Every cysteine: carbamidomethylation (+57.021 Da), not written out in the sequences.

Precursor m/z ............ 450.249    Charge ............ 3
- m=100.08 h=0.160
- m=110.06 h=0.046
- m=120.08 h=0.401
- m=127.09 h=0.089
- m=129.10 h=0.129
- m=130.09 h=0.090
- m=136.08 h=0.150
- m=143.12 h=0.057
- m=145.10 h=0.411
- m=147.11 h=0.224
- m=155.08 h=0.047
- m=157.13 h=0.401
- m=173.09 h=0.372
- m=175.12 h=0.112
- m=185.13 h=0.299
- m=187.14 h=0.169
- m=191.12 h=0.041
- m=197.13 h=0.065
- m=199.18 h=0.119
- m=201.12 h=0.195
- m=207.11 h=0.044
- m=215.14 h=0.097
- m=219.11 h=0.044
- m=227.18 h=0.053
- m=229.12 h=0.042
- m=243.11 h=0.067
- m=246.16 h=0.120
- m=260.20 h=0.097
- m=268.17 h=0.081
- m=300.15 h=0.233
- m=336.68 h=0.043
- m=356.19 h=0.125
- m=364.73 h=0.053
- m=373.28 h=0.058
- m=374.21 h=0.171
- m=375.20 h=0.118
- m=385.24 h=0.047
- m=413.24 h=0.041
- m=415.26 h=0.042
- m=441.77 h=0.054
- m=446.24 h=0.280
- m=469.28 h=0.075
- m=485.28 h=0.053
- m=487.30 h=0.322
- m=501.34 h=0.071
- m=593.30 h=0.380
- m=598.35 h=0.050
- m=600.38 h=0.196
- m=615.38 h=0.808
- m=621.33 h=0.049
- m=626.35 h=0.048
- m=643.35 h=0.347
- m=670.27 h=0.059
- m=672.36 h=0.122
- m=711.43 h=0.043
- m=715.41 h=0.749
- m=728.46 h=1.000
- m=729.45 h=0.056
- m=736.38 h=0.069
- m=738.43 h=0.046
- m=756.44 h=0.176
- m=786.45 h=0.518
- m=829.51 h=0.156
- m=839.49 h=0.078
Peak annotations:
* 175.12 = y1 +R
* 246.16 = y2 +A
* 375.20 = y3 +E
* 446.24 = y4 +A
* 593.30 = y5 +F
* 485.28 = b5
* 643.35 = b7 +TG
* 756.44 = b8 +L
* 738.43 = b8-H2O
* 120.08 = imm. F
Leading candidate: RTGLGTGLFAEAR [99%]
Modified residues: none | Calculated monoisotopic mass: 1347.7259 Da | Cleavages seen: 7 of 12 | Order not fixed by the main ion series: R1-G5, T6-G7
Further peaks fit a co-eluting peptide: ATINQLLK, charge 2, m/z 450.78; its peaks: y1 147.11, b2 173.09, y2 260.20, y3 373.28, y4 501.34, y5 615.38, y6 728.46, y7 829.51

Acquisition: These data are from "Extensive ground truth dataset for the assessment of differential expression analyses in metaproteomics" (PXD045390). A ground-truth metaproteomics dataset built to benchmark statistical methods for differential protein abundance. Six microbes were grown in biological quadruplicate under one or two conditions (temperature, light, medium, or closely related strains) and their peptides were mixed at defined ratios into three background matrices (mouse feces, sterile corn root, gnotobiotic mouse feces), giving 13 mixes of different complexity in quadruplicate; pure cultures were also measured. Proteins were digested with trypsin. Peptides were fragmented with HCD and the spectra were recorded on Orbitrap Exploris 480.